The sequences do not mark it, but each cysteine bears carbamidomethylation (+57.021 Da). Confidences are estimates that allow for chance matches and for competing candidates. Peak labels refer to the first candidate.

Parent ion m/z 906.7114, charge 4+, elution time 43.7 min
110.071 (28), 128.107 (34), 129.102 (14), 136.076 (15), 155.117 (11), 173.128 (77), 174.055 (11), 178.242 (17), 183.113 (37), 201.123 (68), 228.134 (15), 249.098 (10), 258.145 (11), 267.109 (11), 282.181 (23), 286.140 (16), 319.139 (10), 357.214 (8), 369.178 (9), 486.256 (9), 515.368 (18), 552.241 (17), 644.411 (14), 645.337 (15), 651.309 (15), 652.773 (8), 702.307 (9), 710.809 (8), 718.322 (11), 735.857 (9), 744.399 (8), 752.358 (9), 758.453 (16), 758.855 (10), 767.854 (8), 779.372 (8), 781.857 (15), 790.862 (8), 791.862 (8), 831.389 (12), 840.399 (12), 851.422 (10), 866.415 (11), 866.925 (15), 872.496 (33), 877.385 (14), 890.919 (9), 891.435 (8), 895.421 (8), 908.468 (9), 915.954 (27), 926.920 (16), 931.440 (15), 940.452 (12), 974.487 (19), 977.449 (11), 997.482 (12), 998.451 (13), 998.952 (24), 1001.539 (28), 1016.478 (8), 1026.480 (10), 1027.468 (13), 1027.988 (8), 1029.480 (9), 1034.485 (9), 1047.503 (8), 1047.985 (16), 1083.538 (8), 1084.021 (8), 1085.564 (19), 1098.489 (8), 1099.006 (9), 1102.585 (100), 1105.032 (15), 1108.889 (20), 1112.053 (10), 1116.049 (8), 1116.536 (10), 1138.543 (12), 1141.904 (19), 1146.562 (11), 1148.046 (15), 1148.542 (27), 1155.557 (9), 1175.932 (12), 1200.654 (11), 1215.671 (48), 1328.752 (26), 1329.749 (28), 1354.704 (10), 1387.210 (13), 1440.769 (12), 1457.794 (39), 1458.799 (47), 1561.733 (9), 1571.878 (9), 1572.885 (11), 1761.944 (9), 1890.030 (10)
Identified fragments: 1102.585 = y9, 173.128 = a2, 201.123 = b2, 1215.671 = y10, 1458.799 = y12 isotope, 1457.794 = y12, 183.113 = b2-H2O, 872.496 = y7, 1329.749 = y11 isotope, 1001.539 = y8, 110.071 = Imm-H, 1148.542 = b20++, 1328.752 = y11, 282.181 = b3-H2O, 1108.889 = y28+++, 1085.564 = y9-NH3, 1141.904 = y29+++, 515.368 = y4, 758.453 = y6, 286.140 = VGE internal, 644.411 = y5, 129.102 = y1-H2O, 1387.210 = y23++, 1027.468 = b18++, 1440.769 = y12-NH3, 267.109 = EH internal, 258.145 = TVG internal, 249.098 = EH-H2O internal, 851.422 = b8, 486.256 = b5, 1084.021 = b19++, 357.214 = b4
Best hit: VTVGEVEHPMTEAHSIQWIELITENNEVLRK and a sodium ion in place of a proton (+21.982 Da), position not fixed by the fragments
Confidence: 0.90
Alternatives: -

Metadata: The sample was prepared from Prevotella intermedia ATCC 25611 = DSM 20706. Sample details: strain: ATCC 25611; medium: brain-heart infusion and tryptic soy broth with hemin, vitamin K and cysteine; time: 24 h growth. Digestion: trypsin. Mass spectrometer: Orbitrap Fusion Lumos.